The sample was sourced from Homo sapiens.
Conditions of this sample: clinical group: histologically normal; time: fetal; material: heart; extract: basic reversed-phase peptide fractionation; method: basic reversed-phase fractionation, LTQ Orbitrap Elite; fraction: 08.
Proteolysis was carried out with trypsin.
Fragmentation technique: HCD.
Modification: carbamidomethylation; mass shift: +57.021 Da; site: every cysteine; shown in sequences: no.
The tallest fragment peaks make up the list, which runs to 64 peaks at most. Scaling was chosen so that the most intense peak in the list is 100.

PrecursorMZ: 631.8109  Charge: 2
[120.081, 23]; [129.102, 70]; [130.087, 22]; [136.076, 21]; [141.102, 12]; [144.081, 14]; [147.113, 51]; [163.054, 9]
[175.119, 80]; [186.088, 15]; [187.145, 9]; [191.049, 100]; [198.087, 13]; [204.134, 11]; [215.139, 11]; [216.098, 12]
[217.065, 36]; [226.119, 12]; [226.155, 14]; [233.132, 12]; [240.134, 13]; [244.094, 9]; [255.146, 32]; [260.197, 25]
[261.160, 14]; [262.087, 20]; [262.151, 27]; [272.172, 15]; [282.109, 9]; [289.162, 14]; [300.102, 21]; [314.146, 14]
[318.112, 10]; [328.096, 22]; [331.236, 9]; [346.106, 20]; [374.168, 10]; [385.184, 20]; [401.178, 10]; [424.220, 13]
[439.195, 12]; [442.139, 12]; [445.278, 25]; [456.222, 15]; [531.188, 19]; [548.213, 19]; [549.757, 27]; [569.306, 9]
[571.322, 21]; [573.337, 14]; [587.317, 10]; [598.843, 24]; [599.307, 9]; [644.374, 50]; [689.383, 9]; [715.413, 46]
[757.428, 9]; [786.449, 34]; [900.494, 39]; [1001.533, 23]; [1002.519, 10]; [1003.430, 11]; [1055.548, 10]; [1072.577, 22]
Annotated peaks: {"y1": 147.113, "y2": 260.197, "y3": 331.236, "y4": 445.278, "y5": 573.337, "y6": 644.374, "y7": 715.413, "y8": 786.449, "y9": 900.494, "y10": 1001.533, "y11": 1072.577, "b1": 191.049, "b2": 262.087, "b5": 548.213, "b10": 1003.430, "y1-H2O": 129.102, "y1-NH3": 130.087, "y11-NH3": 1055.548, "b2-CH4SO": 198.087, "b5-NH3": 531.188, "a1": 163.054, "internal NA": 186.088, "internal TN": 216.098, "internal AQN": 314.146, "internal AAQN": 385.184}
Shortlist:
* (+43.01)-M(+15.99)ATNAAAQNAIK (high)
Modifications: carbamylation on the N-terminus and oxidation on M1 | Formula: C50H87N17O19S | Theoretical neutral mass: 1261.6085 Da | Error: -1.0 ppm | Matched intensity: 51% | Bond coverage: 11 of 11 | From protein: Talin-1 (TLN1, Q9Y490) | Residues: 899-910 | Observed mass: 1261.607 Da | Stretches of unproven order: none